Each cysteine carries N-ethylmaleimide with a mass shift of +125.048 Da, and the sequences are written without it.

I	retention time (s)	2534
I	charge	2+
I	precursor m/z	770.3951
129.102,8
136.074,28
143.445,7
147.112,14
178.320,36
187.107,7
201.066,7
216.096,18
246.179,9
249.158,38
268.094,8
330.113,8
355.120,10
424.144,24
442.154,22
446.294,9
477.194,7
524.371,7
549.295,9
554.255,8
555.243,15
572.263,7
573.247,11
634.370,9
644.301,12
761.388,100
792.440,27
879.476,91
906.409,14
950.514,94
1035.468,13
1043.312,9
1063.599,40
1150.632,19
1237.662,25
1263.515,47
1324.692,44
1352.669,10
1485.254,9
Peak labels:
ion	m/z
y1	147.11
y2	246.18
y4	446.29
y6	634.37
y8	792.44
y9	879.48
y10	950.51
y11	1063.60
y12	1150.63
y13	1237.66
y14	1324.69
b2	216.10
b5	477.19
b10	906.41
y1-H2O	129.10
b6-H2O	572.26
b6-NH3	573.25
b7-NH3	644.30
p-H2O++	761.39
Sequence: QSSSSLASSASTSLVK - very strong, 99%
Mods: none
Precursor mass error: -2.0 ppm
Cleavages seen: 11 of 15
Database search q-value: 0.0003
Measured neutral mass: 1538.776 Da

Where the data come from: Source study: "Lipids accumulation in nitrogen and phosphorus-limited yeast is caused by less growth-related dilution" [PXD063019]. The study covers Yarrowia lipolytica and Rhodotorula toruloides. Sample conditions: strain: IFO0880; material: cells; method: label-free data-dependent acquisition, Orbitrap Fusion Lumos. Digestion was done with trypsin. The experiment used HCD for fragmentation.